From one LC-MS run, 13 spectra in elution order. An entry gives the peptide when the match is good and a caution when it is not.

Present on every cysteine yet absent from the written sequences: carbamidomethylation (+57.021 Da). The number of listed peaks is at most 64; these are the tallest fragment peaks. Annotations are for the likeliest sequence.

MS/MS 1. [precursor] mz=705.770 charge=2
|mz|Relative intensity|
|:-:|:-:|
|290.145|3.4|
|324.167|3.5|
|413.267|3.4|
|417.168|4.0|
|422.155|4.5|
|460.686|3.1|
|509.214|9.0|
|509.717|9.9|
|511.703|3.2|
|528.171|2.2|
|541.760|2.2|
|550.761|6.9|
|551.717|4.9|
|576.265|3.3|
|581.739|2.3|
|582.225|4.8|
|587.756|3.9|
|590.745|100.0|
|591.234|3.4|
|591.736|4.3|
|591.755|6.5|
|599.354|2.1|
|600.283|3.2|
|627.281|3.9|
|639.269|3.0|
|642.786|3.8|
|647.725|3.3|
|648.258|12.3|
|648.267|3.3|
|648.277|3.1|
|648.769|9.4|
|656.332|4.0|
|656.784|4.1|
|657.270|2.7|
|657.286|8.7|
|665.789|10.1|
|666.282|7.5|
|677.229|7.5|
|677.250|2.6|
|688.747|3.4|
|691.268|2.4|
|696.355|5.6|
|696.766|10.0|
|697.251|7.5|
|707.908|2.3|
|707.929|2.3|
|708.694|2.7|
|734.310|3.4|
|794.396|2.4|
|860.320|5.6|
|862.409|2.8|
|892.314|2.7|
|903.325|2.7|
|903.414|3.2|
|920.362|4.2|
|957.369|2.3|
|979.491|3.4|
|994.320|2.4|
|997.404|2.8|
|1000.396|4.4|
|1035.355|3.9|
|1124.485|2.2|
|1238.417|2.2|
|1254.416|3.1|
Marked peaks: 290.145: y2, 677.229: y5, 417.168: y6²⁺, 920.362: y7, 460.686: y7²⁺, 509.214: y8²⁺, 590.745: y9²⁺, 648.258: y10²⁺, 734.310: b6, 903.325: y7-NH3, 1000.396: y8-NH3, 581.739: y9-H2O²⁺, 582.225: y9-NH3²⁺, 656.784: precursor-H3PO4²⁺, 696.766: precursor-H2O²⁺, 697.251: precursor-NH3²⁺, 509.717: y8²⁺+i
Hits:
* DDYPSRGY[+79.9663]SDR: high, 90%
* DDYPSRGYS[+79.9663]DR: very low, 5%
Theoretical neutral mass: 1409.5249 Da
Matched intensity: 52%
Protein: RNA-binding motif protein, X chromosome (RBMX, P38159)
Location: 253-263

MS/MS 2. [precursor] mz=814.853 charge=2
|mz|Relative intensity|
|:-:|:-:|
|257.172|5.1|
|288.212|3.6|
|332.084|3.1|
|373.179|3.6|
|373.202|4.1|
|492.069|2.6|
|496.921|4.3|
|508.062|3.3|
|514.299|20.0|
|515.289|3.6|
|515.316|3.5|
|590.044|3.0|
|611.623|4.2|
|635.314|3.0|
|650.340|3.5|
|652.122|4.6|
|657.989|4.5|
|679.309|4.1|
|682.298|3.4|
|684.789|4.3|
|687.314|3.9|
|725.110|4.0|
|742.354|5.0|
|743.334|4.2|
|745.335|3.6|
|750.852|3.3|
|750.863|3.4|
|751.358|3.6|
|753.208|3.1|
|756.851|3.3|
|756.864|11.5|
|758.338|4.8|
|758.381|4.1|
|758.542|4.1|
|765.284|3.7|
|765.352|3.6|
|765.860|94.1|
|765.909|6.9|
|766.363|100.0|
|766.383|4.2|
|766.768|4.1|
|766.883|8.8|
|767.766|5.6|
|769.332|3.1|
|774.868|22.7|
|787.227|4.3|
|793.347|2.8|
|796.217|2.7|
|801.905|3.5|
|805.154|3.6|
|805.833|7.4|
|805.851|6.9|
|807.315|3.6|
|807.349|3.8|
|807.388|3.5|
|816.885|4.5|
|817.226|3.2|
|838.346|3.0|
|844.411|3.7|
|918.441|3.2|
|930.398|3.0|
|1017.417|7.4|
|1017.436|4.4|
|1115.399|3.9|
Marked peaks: 514.299: y4, 373.179: b3, 687.314: b6, 1115.399: b10, 838.346: y7-NH3, 844.411: y8-H3PO4, 930.398: b9-H2O, 1017.417: b10-H3PO4, 765.860: precursor-H3PO4²⁺, 805.851: precursor-H2O²⁺, 766.363: precursor-H3PO4²⁺+i
Hits:
* RTDANESSSS[+79.9663]PEIR: very low, 30%
* RTDANES[+79.9663]SSSPEIR: very low, 15%
* RTDANESS[+79.9663]SSPEIR: very low, 10%
* RTDANESSS[+79.9663]SPEIR: very low, 5%

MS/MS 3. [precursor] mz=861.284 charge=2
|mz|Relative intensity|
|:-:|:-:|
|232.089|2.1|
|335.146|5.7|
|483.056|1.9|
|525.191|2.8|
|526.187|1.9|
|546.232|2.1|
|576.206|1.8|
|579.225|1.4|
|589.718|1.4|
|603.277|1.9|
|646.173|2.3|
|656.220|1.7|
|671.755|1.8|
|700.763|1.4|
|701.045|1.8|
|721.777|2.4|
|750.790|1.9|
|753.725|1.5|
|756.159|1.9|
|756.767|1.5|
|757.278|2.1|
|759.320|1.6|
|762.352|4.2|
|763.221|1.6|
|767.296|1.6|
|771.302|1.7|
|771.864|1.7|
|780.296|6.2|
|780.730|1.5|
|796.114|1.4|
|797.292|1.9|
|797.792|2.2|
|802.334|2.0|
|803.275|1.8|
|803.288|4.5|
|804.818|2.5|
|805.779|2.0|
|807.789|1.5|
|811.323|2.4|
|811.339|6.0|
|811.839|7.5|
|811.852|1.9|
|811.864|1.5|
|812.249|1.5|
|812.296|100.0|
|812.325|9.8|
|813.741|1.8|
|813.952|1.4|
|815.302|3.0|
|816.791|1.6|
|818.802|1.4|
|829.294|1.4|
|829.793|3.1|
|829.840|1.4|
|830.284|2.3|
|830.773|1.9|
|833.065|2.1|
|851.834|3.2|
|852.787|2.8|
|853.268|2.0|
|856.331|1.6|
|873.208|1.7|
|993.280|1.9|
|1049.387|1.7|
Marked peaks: 335.146: y2, 579.225: y4, 797.292: y6, 1049.387: y8, 525.191: y8²⁺, 589.718: y9²⁺, 812.296: precursor-H3PO4²⁺
Hits:
* [+42.0106]-SNGY[+79.9663]EDHM[+15.9949]AEDCR: moderate, 80%
* [+42.0106]-S[+79.9663]NGYEDHM[+15.9949]AEDCR: very low, 10%
Protein: ELAV-like protein 1 (ELAVL1, Q15717)
Location: 2-14

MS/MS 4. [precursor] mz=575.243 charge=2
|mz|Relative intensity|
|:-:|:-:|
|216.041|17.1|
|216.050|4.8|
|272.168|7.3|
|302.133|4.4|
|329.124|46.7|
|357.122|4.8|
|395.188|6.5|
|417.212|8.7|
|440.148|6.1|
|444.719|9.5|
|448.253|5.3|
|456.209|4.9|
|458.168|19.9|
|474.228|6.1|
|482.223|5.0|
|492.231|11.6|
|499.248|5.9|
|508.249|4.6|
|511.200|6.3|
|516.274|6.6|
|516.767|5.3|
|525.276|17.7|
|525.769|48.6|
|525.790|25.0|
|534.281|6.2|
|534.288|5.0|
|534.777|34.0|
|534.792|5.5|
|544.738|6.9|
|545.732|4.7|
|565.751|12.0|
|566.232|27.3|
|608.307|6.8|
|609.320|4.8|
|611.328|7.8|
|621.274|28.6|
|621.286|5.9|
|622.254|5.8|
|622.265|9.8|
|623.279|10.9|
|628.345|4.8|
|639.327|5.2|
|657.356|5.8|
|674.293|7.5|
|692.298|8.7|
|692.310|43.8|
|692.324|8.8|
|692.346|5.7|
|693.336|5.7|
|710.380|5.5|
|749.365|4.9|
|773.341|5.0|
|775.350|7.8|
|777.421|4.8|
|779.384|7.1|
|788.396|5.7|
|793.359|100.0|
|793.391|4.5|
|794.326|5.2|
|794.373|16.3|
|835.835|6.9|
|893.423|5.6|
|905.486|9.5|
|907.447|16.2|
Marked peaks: 492.231: y4, 621.274: y5, 692.310: y6, 793.359: y7, 357.122: b2, 458.168: b3, 302.133: y5-H2O²⁺, 775.350: y7-H2O, 444.719: y8-H2O²⁺, 511.200: b4-H2O, 216.041: a1, 329.124: a2, 566.232: precursor-H2O²⁺
Hits:
* Y[+79.9663]LTAEETDK: very high, 99%
Theoretical neutral mass: 1148.4639 Da
Matched intensity: 42%
Protein: Nuclear receptor coactivator 5 (NCOA5, Q9HCD5)
Location: 354-362

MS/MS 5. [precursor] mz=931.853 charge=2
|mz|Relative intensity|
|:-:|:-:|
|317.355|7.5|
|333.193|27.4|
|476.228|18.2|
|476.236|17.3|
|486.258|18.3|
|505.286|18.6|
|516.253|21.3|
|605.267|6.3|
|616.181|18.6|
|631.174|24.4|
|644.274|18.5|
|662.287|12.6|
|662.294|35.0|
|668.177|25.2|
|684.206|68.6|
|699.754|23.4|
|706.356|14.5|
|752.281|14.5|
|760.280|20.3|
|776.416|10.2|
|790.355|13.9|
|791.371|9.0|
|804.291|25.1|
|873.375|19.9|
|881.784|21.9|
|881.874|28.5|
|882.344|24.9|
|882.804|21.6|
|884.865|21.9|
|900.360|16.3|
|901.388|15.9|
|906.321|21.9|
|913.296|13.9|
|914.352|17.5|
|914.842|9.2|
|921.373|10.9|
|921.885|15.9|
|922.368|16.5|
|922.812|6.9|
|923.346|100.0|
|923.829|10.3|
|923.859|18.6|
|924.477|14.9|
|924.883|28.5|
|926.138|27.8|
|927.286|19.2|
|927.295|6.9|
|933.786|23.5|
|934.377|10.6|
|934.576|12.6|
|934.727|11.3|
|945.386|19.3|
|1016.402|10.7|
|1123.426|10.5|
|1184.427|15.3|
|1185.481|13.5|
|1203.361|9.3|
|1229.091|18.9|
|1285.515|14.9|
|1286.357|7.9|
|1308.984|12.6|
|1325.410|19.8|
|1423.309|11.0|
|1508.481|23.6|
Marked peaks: 476.228: y3, 605.267: y4, 662.287: y5, 790.355: y6, 760.280: y11²⁺, 644.274: y5-H2O, 901.388: y7-H2O, 1016.402: y8-H2O, 684.206: b5-NH3, 927.286: b7-NH3, 923.346: precursor-NH3²⁺
Hits:
* QQSNY[+79.9663]QDEQGEDWR: low, 60%
* QQS[+79.9663]NYQDEQGEDWR: very low, 30%
Protein: Centrosomal protein of 128 kDa (CEP128, Q6ZU80)
Location: 336-349

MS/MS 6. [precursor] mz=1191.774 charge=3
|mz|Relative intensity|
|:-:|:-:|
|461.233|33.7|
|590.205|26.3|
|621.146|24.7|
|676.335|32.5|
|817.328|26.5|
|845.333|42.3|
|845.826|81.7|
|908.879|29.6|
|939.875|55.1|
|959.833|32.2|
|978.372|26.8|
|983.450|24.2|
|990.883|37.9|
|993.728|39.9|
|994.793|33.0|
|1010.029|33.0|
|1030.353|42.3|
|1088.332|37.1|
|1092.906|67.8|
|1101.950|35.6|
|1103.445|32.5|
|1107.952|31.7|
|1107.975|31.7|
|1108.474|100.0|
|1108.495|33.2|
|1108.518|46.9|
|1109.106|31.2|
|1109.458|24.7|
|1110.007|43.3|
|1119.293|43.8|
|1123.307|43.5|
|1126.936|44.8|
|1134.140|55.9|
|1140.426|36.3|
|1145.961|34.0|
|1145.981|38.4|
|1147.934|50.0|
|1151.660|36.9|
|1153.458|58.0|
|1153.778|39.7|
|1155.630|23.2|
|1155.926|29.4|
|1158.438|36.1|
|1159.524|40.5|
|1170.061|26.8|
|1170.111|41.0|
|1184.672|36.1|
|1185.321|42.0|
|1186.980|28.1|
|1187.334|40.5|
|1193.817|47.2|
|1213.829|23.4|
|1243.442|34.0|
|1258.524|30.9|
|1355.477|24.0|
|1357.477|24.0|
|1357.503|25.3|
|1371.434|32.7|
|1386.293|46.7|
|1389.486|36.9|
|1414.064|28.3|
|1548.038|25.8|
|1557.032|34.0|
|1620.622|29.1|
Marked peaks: 461.233: y4, 1389.486: y13, 1101.950: y20²⁺, 590.205: b7, 1371.434: b14, 1243.442: y11-H2O, 1092.906: y20-H2O²⁺
Hits:
* EGGGDSSASS[+79.9663]PTEEEQEQGEIGACS[+79.9663]DEGTAQEGK: very low, 35%
* EGGGDSSAS[+79.9663]SPTEEEQEQGEIGACS[+79.9663]DEGTAQEGK: very low, 10%
* EGGGDSSASS[+79.9663]PTEEEQEQGEIGACSDEGT[+79.9663]AQEGK: very low, 5%

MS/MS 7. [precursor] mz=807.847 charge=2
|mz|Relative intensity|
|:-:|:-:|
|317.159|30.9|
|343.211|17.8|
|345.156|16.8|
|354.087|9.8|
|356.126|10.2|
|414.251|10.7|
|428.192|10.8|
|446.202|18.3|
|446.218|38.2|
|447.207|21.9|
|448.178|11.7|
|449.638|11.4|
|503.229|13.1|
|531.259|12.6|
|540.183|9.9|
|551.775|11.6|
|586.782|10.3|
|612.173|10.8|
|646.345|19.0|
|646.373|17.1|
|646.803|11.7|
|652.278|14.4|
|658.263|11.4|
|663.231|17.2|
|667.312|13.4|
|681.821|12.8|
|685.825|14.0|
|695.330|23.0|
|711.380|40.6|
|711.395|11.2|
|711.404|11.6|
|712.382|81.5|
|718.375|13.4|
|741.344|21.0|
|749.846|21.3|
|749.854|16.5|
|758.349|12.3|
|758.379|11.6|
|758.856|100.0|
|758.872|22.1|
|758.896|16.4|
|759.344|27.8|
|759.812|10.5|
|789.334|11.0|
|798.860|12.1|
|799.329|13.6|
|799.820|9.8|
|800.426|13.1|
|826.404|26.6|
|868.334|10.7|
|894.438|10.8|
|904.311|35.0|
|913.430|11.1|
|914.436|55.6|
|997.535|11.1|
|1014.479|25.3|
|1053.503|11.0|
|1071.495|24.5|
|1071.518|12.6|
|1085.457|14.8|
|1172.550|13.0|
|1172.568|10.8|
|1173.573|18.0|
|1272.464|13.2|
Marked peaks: 343.211: y3, 414.251: y4, 711.380: y7, 826.404: y8, 913.430: y9, 1014.479: y10, 1071.495: y11, 1172.550: y12, 586.782: y12²⁺, 904.311: b9, 1272.464: b13, 1053.503: y11-H2O, 345.156: b4-H3PO4, 446.202: b5-H3PO4, 503.229: b6-H3PO4, 758.856: precursor-H3PO4²⁺, 799.329: precursor-NH3²⁺
Hits:
* AGS[+79.9663]FTGTSDPEAAPAR: very high, 98%
Theoretical neutral mass: 1613.6723 Da
Matched intensity: 33%
Protein: Centrosomal protein of 170 kDa protein B (CEP170B, Q9Y4F5)
Location: 1177-1192

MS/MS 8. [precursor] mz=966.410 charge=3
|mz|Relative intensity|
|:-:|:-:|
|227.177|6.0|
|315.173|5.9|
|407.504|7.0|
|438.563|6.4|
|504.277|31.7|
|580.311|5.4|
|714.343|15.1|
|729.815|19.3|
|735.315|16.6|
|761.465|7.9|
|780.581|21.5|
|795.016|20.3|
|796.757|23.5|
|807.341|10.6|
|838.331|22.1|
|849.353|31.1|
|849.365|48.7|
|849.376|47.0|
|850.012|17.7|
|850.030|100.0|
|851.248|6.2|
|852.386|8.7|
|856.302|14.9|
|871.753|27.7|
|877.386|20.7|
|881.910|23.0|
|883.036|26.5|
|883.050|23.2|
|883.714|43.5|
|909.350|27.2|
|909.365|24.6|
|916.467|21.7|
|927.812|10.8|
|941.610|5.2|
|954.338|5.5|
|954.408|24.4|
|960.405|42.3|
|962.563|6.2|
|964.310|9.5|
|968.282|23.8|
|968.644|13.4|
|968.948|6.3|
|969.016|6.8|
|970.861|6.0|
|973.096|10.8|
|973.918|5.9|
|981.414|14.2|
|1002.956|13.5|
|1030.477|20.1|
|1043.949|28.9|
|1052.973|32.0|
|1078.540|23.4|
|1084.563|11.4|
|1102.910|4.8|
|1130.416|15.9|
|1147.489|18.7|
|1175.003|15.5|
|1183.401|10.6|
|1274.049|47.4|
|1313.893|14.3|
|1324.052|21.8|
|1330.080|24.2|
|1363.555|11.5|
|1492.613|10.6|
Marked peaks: 504.277: y4, 1052.973: y20²⁺, 849.365: y23³⁺, 1324.052: y24²⁺, 838.331: b15²⁺, 981.414: b18²⁺, 1043.949: y20-H2O²⁺, 960.405: precursor-H2O³⁺
Hits:
* YSTPTY[+79.9663]TGGQSESHVQSASEDTVTER: low, 45%

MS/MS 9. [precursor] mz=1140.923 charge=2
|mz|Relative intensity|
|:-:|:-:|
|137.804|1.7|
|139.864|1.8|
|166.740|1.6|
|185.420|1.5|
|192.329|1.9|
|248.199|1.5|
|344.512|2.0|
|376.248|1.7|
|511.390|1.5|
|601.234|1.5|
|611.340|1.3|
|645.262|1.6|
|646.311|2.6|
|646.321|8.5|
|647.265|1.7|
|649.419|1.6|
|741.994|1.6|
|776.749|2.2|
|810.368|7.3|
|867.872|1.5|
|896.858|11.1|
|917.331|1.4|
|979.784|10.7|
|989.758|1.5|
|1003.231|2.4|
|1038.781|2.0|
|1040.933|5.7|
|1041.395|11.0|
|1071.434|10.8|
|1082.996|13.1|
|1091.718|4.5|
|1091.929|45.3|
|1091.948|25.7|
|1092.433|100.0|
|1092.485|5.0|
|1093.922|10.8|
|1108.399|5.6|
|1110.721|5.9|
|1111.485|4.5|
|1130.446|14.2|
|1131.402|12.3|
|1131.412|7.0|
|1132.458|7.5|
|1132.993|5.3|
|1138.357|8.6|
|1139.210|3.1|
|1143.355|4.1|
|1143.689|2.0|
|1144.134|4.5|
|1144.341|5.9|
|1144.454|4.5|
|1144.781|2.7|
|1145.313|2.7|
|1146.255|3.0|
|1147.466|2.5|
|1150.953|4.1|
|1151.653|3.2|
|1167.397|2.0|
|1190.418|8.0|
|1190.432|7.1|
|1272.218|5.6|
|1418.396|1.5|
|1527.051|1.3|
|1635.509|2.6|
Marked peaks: 917.331: y7, 1190.432: y10, 1635.509: y13, 646.311: b6, 1091.929: precursor-H3PO4²⁺, 1092.433: precursor-H3PO4²⁺+i
Hits:
* LSSSDRYS[+79.9663]DASDDSFS[+79.9663]EPR: very low, 20%
* LSSSDRYS[+79.9663]DASDDS[+79.9663]FSEPR: very low, 10%
* LSSSDRY[+79.9663]SDASDDSFS[+79.9663]EPR: very low, 10%
* LSSSDRY[+79.9663]SDASDDS[+79.9663]FSEPR: very low, 5%

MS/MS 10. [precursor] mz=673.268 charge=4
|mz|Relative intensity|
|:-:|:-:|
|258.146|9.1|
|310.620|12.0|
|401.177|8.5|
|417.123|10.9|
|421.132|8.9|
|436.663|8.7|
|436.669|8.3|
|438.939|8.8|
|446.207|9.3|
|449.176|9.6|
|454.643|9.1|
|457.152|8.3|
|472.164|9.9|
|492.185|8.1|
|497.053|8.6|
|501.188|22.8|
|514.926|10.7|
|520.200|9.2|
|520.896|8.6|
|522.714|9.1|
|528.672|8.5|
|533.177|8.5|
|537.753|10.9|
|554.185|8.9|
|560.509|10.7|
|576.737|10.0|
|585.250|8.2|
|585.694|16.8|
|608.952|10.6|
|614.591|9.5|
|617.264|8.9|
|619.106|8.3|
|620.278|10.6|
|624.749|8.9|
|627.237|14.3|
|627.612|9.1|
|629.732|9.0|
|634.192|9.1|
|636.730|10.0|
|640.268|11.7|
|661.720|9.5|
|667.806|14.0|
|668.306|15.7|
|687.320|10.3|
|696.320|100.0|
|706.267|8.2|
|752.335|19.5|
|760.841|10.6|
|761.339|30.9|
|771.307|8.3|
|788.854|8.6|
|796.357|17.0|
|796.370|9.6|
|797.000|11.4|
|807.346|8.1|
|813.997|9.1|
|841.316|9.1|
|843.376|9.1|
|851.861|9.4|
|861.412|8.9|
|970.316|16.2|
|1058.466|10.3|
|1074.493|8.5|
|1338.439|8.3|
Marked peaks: 1074.493: y9, 537.753: y9²⁺, 667.806: y11²⁺, 696.320: y12²⁺, 760.841: y13²⁺, 796.357: y14²⁺, 617.264: y16³⁺, 417.123: b4, 421.132: b7²⁺, 970.316: b8, 585.694: b10²⁺, 687.320: y12-H2O²⁺, 752.335: y13-NH3²⁺, 851.861: y15-H2O²⁺, 436.669: b8-H3PO4²⁺, 501.188: b9-H3PO4²⁺, 1338.439: b12-H2O, 629.732: b12-H3PO4²⁺, 258.146: internal-EK, 554.185: internal-DEKT[+79.9663], 706.267: internal-PYSDNE, 668.306: y11²⁺+i
Hits:
* DGDEKT[+79.9663]DEEAEGPYSDNEMLTHK: high, 90%
Theoretical neutral mass: 2689.0375 Da
Matched intensity: 46%
Protein: Receptor expression-enhancing protein 3 (REEP3, Q6NUK4)
Location: 196-218

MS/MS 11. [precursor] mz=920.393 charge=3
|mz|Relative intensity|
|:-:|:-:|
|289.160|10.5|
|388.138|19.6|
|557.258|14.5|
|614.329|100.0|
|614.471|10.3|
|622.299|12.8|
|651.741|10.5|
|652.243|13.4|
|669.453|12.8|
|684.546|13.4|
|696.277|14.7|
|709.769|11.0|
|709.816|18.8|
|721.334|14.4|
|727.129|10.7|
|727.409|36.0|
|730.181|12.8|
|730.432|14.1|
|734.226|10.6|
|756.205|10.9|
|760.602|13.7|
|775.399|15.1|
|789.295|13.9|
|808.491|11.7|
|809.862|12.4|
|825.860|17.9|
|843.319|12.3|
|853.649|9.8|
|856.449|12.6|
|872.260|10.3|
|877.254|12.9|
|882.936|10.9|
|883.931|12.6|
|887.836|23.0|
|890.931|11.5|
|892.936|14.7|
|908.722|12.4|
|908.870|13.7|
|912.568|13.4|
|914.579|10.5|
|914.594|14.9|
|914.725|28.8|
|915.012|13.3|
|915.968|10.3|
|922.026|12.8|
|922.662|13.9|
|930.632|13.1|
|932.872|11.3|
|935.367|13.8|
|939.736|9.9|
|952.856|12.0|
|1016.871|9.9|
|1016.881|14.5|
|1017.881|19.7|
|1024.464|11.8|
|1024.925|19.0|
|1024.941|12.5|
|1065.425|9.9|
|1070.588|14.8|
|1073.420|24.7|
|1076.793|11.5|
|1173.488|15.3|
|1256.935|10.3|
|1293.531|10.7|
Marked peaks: 289.160: y2, 614.329: y5, 727.409: y6, 856.449: y7, 622.299: y10²⁺, 651.741: b11²⁺, 887.836: b15²⁺, 1016.881: b17²⁺, 1073.420: b18²⁺, 709.816: b13-H3PO4²⁺, 914.725: precursor-NH3³⁺, 388.138: internal-EEE, 652.243: b11²⁺+i
Hits:
* S[+79.9663]QTTTERDSDTDVEEEELPVENR: low, 60%
* SQTTTERDS[+79.9663]DTDVEEEELPVENR: very low, 10%
* SQTT[+79.9663]TERDSDTDVEEEELPVENR: very low, 5%
* SQT[+79.9663]TTERDSDTDVEEEELPVENR: very low, 5%

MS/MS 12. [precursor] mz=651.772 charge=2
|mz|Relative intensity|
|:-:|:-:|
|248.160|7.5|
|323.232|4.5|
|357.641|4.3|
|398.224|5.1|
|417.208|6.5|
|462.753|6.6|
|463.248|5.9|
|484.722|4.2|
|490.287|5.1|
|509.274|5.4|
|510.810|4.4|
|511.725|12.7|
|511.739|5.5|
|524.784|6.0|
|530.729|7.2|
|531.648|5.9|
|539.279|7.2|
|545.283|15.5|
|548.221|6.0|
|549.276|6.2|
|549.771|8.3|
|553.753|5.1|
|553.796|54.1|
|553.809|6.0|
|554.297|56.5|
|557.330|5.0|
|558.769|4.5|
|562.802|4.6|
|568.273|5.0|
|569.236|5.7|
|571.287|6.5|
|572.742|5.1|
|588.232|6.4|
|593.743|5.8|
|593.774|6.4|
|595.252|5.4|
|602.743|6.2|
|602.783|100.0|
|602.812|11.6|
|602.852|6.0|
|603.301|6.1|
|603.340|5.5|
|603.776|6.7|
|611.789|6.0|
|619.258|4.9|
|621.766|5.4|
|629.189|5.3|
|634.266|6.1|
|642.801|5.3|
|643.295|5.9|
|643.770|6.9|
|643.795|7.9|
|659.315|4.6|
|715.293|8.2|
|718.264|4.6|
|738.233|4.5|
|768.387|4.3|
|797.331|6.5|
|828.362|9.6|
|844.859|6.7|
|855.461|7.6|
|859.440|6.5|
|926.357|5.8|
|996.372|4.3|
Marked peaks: 248.160: y2, 490.287: y4, 855.461: y7, 511.725: y8²⁺, 568.273: y9²⁺, 926.357: b7, 715.293: b6-H3PO4, 828.362: b7-H3PO4, 602.783: precursor-H3PO4²⁺
Hits:
* S[+79.9663]LS[+79.9663]VEHLETK: very high, 99%
Theoretical neutral mass: 1301.5306 Da
Matched intensity: 27%
Protein: Tyrosine-protein phosphatase non-receptor type 3 (PTPN3, P26045)
Location: 357-366

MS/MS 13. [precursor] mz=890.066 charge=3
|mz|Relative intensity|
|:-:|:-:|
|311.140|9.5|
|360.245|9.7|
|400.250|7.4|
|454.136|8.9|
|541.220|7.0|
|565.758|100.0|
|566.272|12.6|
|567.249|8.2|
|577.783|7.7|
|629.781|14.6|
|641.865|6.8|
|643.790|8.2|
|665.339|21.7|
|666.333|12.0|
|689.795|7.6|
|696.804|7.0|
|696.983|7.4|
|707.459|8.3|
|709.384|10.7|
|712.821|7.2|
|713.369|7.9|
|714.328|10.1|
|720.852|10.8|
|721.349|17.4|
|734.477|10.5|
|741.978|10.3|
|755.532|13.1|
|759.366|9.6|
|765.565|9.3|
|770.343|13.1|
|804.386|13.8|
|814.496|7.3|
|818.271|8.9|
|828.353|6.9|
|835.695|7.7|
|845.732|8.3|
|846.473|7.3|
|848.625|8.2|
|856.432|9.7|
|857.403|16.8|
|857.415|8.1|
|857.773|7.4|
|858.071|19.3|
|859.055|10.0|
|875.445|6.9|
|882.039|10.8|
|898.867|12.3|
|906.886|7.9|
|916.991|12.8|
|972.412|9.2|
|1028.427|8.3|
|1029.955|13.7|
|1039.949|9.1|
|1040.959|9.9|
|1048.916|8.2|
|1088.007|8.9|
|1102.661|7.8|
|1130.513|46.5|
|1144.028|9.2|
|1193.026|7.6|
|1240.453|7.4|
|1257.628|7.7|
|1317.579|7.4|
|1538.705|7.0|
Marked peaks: 804.386: y7, 1130.513: y10, 565.758: y10²⁺, 629.781: y11²⁺, 906.886: y17²⁺, 1028.427: y19²⁺, 856.432: b8, 1029.955: y20-H3PO4²⁺, 709.384: b7-H2O, 857.403: precursor-H3PO4³⁺, 454.136: internal-S[+79.9663]TGQ
Hits:
* EGVILTNESAAS[+79.9663]TGQPDNDVTEGQR: low, 45%
* EGVILTNES[+79.9663]AASTGQPDNDVTEGQR: very low, 30%
* EGVILTNESAAST[+79.9663]GQPDNDVTEGQR: very low, 10%
Protein: RNA cytosine C(5)-methyltransferase NSUN2 (NSUN2, Q08J23)
Location: 713-737

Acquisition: This one is from Homo sapiens. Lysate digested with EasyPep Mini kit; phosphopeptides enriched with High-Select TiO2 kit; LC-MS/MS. Sample details: strain: HEK293T; material: cell lysate; extract: TiO2 phosphopeptide enrichment. Proteolysis: trypsin.